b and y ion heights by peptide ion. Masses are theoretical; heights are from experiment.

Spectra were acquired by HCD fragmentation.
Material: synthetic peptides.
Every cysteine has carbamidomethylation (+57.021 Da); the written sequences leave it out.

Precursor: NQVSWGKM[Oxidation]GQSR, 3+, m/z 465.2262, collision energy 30
	175.119 / 3 y1
	243.109 / 33 b2
	262.151 / 5 y2
	297.637 / 3 y5^2+
	342.177 / 8 b3
	361.684 / 7 y6^2+
	390.195 / 49 y7^2+
	447.231 / 26 y4
	483.235 / 40 y8^2+
	526.751 / 100 y9^2+
	576.285 / 55 y10^2+
	594.266 / 25 y5
	640.314 / 3 y11^2+
	722.361 / 4 y6
	779.383 / 22 y7
	800.405 / 1 b7
	965.462 / 4 y8
	1052.494 / 2 y9

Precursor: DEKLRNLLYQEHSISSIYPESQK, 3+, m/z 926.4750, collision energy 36
	147.113 / 29 y1
	245.077 / 4 b2
	275.171 / 11 y2
	362.203 / 50 y3
	378.704 / 1 b6^2+
	435.246 / 2 b7^2+
	486.256 / 3 b4
	491.246 / 9 y4
	491.788 / 4 b8^2+
	573.319 / 4 b9^2+
	588.299 / 100 y5
	637.349 / 5 b10^2+
	642.357 / 4 b5
	688.346 / 8 y12^2+
	701.870 / 6 b11^2+
	751.362 / 27 y6
	756.400 / 32 b6
	770.399 / 29 b12^2+
	813.915 / 35 b13^2+
	864.446 / 4 y7
	869.484 / 8 b7
	870.457 / 12 b14^2+
	898.429 / 2 y15^2+
	913.973 / 10 b15^2+
	951.478 / 8 y8
	957.489 / 10 b16^2+
	982.568 / 16 b8
	1014.031 / 9 b17^2+
	1038.510 / 16 y9
	1095.563 / 10 b18^2+
	1145.631 / 11 b9
	1151.594 / 6 y10
	1208.611 / 2 b20^2+
	1238.626 / 7 y11
	1273.690 / 7 b10
	1402.733 / 8 b11

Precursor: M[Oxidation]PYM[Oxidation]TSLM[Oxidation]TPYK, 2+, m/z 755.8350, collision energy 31
	147.113 / 22 y1
	245.095 / 36 b2
	310.176 / 15 y2
	407.229 / 100 y3
	408.159 / 44 b3
	478.742 / 1 y8^2+
	508.277 / 35 y4
	552.259 / 3 y9^2+
	555.194 / 8 b4
	633.791 / 8 y10^2+
	655.312 / 28 y5
	682.317 / 39 y11^2+
	743.274 / 2 b6
	768.396 / 27 y6
	855.428 / 48 y7
	956.476 / 87 y8
	1103.511 / 32 y9
	1266.574 / 15 y10
	1363.627 / 5 y11

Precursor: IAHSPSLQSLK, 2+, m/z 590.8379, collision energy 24
	147.113 / 4 y1
	185.128 / 3 b2
	260.197 / 1 y2
	322.187 / 27 b3
	347.229 / 3 y3
	409.219 / 20 b4
	461.243 / 1 b9^2+
	475.287 / 1 y4
	498.777 / 100 y9^2+
	534.296 / 21 y10^2+
	588.372 / 1 y5
	675.404 / 1 y6
	772.456 / 43 y7
	834.447 / 2 b8
	859.488 / 35 y8
	921.479 / 2 b9
	996.547 / 7 y9
	1034.563 / 3 b10
	1067.584 / 1 y10

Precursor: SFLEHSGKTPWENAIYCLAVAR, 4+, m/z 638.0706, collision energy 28
	175.119 / 19 y1
	235.108 / 14 b2
	246.156 / 16 y2
	345.224 / 31 y3
	348.192 / 6 b3
	416.262 / 100 y4
	426.723 / 6 y7^2+
	529.346 / 60 y5
	614.293 / 8 b5
	640.327 / 6 y11^2+
	689.376 / 50 y6
	757.357 / 13 b13^2+
	772.392 / 9 y20^3+
	792.876 / 51 b14^2+
	821.414 / 8 y21^3+
	832.417 / 8 y14^2+
	849.418 / 45 b15^2+
	852.440 / 56 y7
	930.949 / 14 b16^2+
	1010.965 / 8 b17^2+